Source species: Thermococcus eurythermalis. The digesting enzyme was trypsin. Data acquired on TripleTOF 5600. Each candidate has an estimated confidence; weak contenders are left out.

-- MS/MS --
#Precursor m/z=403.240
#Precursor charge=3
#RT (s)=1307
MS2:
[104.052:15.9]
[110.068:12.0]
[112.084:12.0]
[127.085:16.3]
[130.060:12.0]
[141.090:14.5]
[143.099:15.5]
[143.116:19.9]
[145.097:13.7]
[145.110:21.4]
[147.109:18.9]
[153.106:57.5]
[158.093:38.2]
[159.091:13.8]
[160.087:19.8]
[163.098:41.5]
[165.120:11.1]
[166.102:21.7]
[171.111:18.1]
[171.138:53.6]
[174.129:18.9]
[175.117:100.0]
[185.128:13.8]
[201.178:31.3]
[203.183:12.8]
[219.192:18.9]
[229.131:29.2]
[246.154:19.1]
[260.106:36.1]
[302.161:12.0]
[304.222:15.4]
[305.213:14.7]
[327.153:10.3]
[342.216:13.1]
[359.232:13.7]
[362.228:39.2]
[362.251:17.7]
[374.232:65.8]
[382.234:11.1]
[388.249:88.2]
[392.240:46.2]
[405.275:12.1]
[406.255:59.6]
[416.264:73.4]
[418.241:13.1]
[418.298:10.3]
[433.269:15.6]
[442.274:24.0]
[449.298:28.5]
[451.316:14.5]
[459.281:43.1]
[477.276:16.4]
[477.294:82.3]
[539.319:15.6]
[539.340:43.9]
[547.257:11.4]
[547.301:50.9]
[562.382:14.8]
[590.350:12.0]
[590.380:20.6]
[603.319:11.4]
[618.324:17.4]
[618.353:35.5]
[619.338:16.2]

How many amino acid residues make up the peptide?
It contains 9 residues.

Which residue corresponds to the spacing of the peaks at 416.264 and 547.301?
Peak-to-peak difference 131.037; matches methionine (M), residue mass 131.040.

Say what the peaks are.
175.12 (y1) | 246.15 (y2) | 359.23 (y3) | 416.26 (y4) | 547.30 (y5) | 618.32 (y6) | 406.26 (b1) | 477.29 (b2) | 590.38 (b3) | 158.09 (y1-NH3) | 229.13 (y2-NH3) | 342.22 (y3-NH3) | 459.28 (b2-H2O) | 449.30 (a2) | 562.38 (a3) | 260.11 (int. AMG) | 104.05 (M immonium) | 305.21 (tag ion)

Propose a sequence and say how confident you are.
(+304.21)-TAIAMGIAR
Certainty: 99%

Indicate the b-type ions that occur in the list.
b1, b2 and b3.

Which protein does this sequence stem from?
DNA helicase (TEU_08265, A0A097QV22), residues 78 to 86.

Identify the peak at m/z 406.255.
At m/z 406.255 the ion is b1, which denotes the first residue (T), charge 1+.

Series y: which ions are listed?
y1, y2, y3, y4, y5 and y6.